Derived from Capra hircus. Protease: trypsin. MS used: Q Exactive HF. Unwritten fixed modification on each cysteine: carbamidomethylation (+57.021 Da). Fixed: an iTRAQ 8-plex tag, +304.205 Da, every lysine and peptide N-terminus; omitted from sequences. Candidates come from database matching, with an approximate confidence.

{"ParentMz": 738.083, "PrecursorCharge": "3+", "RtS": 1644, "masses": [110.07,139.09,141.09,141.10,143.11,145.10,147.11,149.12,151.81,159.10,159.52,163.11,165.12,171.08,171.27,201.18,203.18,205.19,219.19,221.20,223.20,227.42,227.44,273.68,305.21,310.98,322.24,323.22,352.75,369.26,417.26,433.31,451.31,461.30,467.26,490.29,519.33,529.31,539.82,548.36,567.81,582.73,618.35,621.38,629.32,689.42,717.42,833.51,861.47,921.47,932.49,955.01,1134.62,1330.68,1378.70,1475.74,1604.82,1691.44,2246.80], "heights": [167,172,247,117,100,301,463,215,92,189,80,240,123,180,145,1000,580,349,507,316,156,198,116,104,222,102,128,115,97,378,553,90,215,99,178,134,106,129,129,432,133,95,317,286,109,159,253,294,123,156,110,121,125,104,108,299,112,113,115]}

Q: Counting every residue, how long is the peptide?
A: It has 10 residues.

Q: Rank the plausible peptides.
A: KPEDWDERPK, probability 0.99

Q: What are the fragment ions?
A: y1 (451.31), y2 (548.36), y3^2 (352.75), y4 (833.51), y4^2 (417.26), y6 (1134.62), y6^2 (567.81), y8 (1378.70), y9 (1475.74), b1^2 (369.26), b4^2 (539.82), y1-18 (433.31), whole tag (305.21)

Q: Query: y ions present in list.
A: y1, y2, y3, y4, y6, y8 and y9.

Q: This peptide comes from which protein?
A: Calnexin (CANX, A0A452DM15), residues 284 to 293; it is shared, with other genes numbering 2.